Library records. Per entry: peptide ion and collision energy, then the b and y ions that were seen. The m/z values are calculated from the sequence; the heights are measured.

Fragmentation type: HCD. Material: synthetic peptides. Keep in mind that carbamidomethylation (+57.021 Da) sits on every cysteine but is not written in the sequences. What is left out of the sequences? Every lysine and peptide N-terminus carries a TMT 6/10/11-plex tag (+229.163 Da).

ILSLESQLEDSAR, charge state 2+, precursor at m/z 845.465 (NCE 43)
175.1190, 630 = y1
246.1561, 110 = y2
333.1881, 1000 = y3
343.2543, 710 = b1
448.2150, 180 = y4
456.3383, 290 = b2
543.3704, 270 = b3
577.2576, 30 = y5
656.4544, 130 = b4
690.3417, 30 = y6
785.4970, 140 = b5
818.4003, 10 = y7
872.5291, 50 = b6
905.4323, 80 = y8
1000.5876, 40 = b7
1034.4749, 30 = y9
1147.5590, 20 = y10
1234.5909, 50 = y11
1347.6750, 60 = y12
1515.8104, 20 = b12

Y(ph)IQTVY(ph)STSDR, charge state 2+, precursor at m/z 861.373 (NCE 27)
175.1190, 1000 = y1
290.1459, 140 = y2
377.1779, 230 = y3
473.1999, 380 = b1
478.2256, 180 = y4
565.2576, 240 = y5
586.2839, 310 = b2
714.3425, 330 = b3
808.2873, 480 = y6
815.3902, 170 = b4
907.3557, 140 = y7
914.4586, 320 = b5
1008.4034, 250 = y8
1136.4619, 90 = y9
1157.4883, 210 = b6
1249.5460, 120 = y10
1547.6270, 390 = b10

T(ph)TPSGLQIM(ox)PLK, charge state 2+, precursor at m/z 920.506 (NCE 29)
376.2757, 630 = y1
411.1842, 1000 = b1
512.2319, 450 = b2
586.4125, 970 = y3
664.8941, 160 = y10^2
715.4180, 100 = y11^2
733.4479, 350 = y4
846.5320, 220 = y5
866.4222, 270 = b6
974.5906, 140 = y6
994.4808, 160 = b7
1107.5648, 230 = b8
1254.6002, 190 = b9
1328.7809, 540 = y10
1429.8286, 360 = y11
1464.7371, 70 = b11

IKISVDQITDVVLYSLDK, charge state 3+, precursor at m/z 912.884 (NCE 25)
343.2543, 14 = b1
376.2757, 164 = y1
427.7447, 14 = y5^2
491.3027, 288 = y2
500.3520, 14 = b5^2
533.8209, 14 = y7^2
557.8654, 151 = b6^2
604.3867, 205 = y3
621.8947, 55 = b7^2
678.4368, 151 = b8^2
691.4188, 425 = y4
728.9606, 110 = b9^2
786.4741, 384 = b10^2
836.0083, 671 = b11^2
854.4821, 466 = y5
885.5425, 1000 = b12^2
942.0845, 959 = b13^2
967.5662, 370 = y6
1023.6162, 384 = b14^2
1066.6345, 247 = y7
1067.1322, 219 = b15^2
1123.6742, 68 = b16^2
1165.7030, 55 = y8
1181.1877, 137 = b17^2
1280.7300, 41 = y9
1355.8662, 27 = b8
1381.7776, 55 = y10
1622.9203, 27 = y12

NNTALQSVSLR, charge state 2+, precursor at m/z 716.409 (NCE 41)
175.1190, 800 = y1
288.2030, 100 = y2
344.2131, 330 = b1
375.2350, 120 = y3
458.2561, 260 = b2
474.3035, 90 = y4
559.3038, 430 = b3
561.3355, 120 = y5
630.3409, 1000 = b4
689.3940, 110 = y6
743.4249, 560 = b5
802.4781, 120 = y7
871.4835, 260 = b6
873.5153, 160 = y8
958.5155, 170 = b7
974.5629, 110 = y9
1057.5840, 30 = b8
1088.6058, 140 = y10
1144.6160, 20 = b9

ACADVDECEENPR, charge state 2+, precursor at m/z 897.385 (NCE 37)
175.1190, 190 = y1
272.1717, 560 = y2
301.2073, 490 = b1
386.2146, 410 = y3
461.2380, 340 = b2
515.2573, 330 = y4
532.2751, 150 = b3
644.2998, 70 = y5
647.3020, 1000 = b4
746.3704, 290 = b5
804.3305, 270 = y6
861.3974, 720 = b6
933.3730, 760 = y7
990.4400, 290 = b7
1048.4000, 160 = y8
1147.4684, 460 = y9
1150.4706, 90 = b8
1262.4954, 110 = y10
1279.5132, 130 = b9
1333.5325, 110 = y11
1408.5558, 130 = b10
1493.5631, 170 = y12
1522.5988, 110 = b11
1619.6515, 60 = b12

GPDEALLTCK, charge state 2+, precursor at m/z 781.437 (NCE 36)
287.1917, 340 = b1
376.2757, 360 = y1
384.2444, 10 = b2
499.2714, 1000 = b3
536.3064, 350 = y2
628.3140, 370 = b4
637.3541, 540 = y3
699.3511, 370 = b5
750.4381, 380 = y4
812.4351, 480 = b6
863.5222, 220 = y5
925.5192, 340 = b7
934.5593, 200 = y6
1026.5669, 130 = b8
1063.6019, 360 = y7
1178.6288, 20 = y8
1186.5975, 50 = b9
1275.6816, 140 = y9

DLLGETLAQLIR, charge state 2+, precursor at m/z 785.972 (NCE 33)
175.1190, 800 = y1
345.1971, 1000 = b1
458.2812, 600 = b2
571.3653, 533 = b3
628.3867, 200 = b4
757.4293, 533 = b5
814.5145, 400 = y7
858.4770, 467 = b6
943.5571, 133 = y8
971.5611, 267 = b7
1000.5786, 733 = y9
1042.5981, 333 = b8
1113.6626, 600 = y10
1170.6567, 400 = b9
1226.7467, 667 = y11
1283.7408, 200 = b10
1396.8250, 67 = b11

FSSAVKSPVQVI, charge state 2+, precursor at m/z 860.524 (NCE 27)
132.1019, 10 = y1
231.1703, 20 = y2
359.2289, 40 = y3
377.2386, 140 = b1
464.2707, 60 = b2
539.8367, 110 = b6^2
551.3027, 40 = b3
555.3501, 80 = y5
583.3527, 180 = b7^2
622.3398, 60 = b4
642.3821, 50 = y6
681.4133, 410 = b9^2
721.4082, 100 = b5
745.4426, 830 = b10^2
794.9768, 1000 = b11^2
999.6400, 60 = y7
1078.6661, 60 = b6
1098.7084, 30 = y8
1165.6981, 50 = b7
1169.7455, 20 = y9
1256.7776, 20 = y10
1343.8096, 50 = y11
1361.8193, 20 = b9

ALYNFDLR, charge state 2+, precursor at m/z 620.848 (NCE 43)
175.1190, 360 = y1
288.2030, 1000 = y2
301.2073, 300 = b1
403.2299, 10 = y3
414.2914, 250 = b2
577.3547, 110 = b3
691.3976, 130 = b4
827.4046, 10 = y6
838.4661, 20 = b5
940.4887, 10 = y7
953.4930, 70 = b6